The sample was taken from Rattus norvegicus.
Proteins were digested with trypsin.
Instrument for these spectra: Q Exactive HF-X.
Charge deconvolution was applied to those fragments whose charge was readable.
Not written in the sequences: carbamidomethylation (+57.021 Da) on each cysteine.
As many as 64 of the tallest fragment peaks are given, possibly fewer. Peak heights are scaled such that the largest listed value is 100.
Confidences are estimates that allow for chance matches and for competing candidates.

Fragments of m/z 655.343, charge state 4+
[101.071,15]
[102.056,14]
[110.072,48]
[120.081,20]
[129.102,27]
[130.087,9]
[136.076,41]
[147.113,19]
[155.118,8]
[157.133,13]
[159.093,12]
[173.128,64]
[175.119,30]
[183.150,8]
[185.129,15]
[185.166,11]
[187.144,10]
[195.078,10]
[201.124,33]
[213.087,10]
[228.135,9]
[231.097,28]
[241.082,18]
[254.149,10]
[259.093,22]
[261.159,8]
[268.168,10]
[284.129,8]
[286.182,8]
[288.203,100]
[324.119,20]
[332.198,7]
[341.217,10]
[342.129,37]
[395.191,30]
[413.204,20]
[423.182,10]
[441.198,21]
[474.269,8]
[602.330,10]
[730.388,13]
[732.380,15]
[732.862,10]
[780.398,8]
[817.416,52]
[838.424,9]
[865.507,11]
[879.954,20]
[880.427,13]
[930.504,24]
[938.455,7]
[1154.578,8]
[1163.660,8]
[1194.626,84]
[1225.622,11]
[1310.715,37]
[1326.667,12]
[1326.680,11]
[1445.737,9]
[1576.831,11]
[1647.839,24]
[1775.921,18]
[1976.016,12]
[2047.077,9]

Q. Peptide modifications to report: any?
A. No modifications to list.

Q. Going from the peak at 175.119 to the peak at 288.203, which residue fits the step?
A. gap=113.084; residue=leucine or isoleucine (L/I); residue mass=113.084

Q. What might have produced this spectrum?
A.
1. EETVLATVQALHTASHLSQQADLR, near certain

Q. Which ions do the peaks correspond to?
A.
* 175.119 = y1
* 288.203 = y2
* 474.269 = y4
* 602.330 = y5
* 730.388 = y6
* 817.416 = y7
* 930.504 = y8
* 1154.578 = y10
* 1225.622 = y11
* 1326.680 = y12
* 732.380 = y13^2+
* 1576.831 = y14
* 1647.839 = y15
* 1775.921 = y16
* 1976.016 = y18
* 2047.077 = y19
* 259.093 = b2
* 1445.737 = y13-H2O
* 780.398 = y14-NH3^2+
* 879.954 = y16-NH3^2+
* 241.082 = b2-H2O
* 342.129 = b3-H2O
* 441.198 = b4-H2O
* 102.056 = a1
* 231.097 = a2
* 157.133 = int LA-CO
* 173.128 = int TV-CO
* 185.129 = int LA
* 201.124 = int TV
* 228.135 = int VQ
* 101.071 = imm. Q
* 110.072 = imm. H

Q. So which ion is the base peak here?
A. m/z 288.203 is identified as y2, representing the last 2 residues (LR), charge 1+.

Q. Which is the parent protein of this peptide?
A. Dolichyl-diphosphooligosaccharide--protein glycosyltransferase subunit 2 (Rpn2, P25235), residues 155 to 178.